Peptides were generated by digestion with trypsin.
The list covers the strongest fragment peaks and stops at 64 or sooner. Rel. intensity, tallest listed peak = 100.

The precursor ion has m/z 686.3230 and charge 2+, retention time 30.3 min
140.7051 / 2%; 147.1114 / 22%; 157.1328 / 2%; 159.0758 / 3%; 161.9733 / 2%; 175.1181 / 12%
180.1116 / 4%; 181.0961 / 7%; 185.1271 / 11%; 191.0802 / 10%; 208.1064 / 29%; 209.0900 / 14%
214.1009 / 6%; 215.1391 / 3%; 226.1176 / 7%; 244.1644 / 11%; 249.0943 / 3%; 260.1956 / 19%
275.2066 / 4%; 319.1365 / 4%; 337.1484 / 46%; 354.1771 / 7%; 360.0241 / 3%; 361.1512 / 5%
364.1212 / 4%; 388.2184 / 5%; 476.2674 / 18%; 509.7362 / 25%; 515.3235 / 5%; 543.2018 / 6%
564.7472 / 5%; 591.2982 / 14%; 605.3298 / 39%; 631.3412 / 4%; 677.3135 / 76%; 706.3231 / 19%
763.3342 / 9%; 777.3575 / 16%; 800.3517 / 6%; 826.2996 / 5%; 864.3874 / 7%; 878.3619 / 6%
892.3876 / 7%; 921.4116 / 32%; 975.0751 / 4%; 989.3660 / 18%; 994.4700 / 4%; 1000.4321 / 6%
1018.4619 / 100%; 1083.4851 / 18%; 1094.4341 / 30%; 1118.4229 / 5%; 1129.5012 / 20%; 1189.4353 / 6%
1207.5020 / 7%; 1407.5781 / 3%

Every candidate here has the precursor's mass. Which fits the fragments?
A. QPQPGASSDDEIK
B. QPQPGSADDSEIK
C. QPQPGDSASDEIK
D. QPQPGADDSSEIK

Candidate B. Matches (b and y ions) = 9 for A, 12 for B, 9 for C and 9 for D.

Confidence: 99%
Fragment ions: 147.1114 y1; 260.1956 y2; 476.2674 y4; 591.2982 y5; 706.3231 y6; 777.3575 y7; 864.3874 y8; 921.4116 y9; 1018.4619 y10; 509.7362 y10 2+; 226.1176 b2; 354.1771 b3; 1129.5012 y11-NH3; 208.1064 b2-H2O; 209.0900 b2-NH3; 337.1484 b3-NH3; 763.3342 b8-H2O; 878.3619 b9-H2O; 1094.4341 b11-H2O; 677.3135 p-H2O 2+; 159.0758 int. SA; 543.2018 int. PGSADD